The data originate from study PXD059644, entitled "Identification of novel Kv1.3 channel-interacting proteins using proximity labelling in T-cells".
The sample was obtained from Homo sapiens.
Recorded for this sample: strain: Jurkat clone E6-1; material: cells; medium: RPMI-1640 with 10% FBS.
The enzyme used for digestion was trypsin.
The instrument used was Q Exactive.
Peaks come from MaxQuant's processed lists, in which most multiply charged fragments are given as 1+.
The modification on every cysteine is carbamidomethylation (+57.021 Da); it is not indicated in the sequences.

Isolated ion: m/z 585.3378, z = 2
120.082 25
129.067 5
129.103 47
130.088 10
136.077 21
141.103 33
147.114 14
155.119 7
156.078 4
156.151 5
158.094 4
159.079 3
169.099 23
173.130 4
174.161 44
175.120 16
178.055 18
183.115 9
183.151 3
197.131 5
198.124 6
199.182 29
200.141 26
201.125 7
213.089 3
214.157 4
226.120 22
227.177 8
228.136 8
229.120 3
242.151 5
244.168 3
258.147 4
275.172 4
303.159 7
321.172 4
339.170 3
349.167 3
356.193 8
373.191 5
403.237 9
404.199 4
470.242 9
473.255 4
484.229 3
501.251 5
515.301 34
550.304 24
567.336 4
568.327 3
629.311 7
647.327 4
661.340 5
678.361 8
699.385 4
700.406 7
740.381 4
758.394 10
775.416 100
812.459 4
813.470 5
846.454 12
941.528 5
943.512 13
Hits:
1) ILPAPQFGAQK, 99%
Monoisotopic mass: 1168.6604 Da
Explained intensity: 45%
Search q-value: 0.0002
From protein: BCAS3 microtubule associated cell migration factor (BCAS3, Q9H6U6)
Taxon: Homo sapiens
Assignments: 147.11 y1 | 275.17 y2 | 403.24 y4 | 550.30 y5 | 678.36 y6 | 775.42 y7 | 846.45 y8 | 943.51 y9 | 227.18 b2 | 129.10 y1-H2O | 130.09 y1-NH3 | 258.15 y2-NH3 | 661.34 y6-NH3 | 758.39 y7-NH3 | 199.18 a2 | 373.19 int PQF | 501.25 int PQFGA | 629.31 int PQFGAQ | 120.08 immonium F